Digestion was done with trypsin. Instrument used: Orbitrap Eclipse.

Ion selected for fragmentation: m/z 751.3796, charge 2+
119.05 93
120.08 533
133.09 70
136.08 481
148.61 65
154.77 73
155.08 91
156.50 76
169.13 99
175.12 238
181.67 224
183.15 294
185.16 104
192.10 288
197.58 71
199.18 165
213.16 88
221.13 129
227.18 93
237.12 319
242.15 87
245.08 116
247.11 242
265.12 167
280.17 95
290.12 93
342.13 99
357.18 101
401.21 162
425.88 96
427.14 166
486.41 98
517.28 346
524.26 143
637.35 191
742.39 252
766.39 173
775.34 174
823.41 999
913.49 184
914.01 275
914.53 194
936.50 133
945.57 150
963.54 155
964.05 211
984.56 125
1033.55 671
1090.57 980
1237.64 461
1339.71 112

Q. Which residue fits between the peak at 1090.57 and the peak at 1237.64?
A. The two peaks differ by 147.07; this matches phenylalanine (F), residue mass 147.07.

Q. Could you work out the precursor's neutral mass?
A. Evaluating 2 × (m/z − 1.00728) gives 1500.745 Da.

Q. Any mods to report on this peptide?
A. No, there is none to report.

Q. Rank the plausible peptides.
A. YTFGPIGELWYR 0.99

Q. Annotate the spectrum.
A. 823.41 [y6]; 1090.57 [y9]; 1033.55 [y8]; 120.08 [imm F]; 136.08 [imm Y]; 1237.64 [y10]; 517.28 [y8(2+)]; 237.12 [a2]; 247.11 [b2-H2O]; 175.12 [y1]; 637.35 [y4]; 766.39 [y5]; 265.12 [b2]; 524.26 [y3]; 936.50 [y7]; 155.08 [int(GP)]

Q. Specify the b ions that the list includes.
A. b2.

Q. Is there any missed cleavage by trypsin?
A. Zero missed sites.

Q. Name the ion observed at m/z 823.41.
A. The ion at m/z 823.41 is y6, corresponding to the last 6 residues (GELWYR), charge 1+.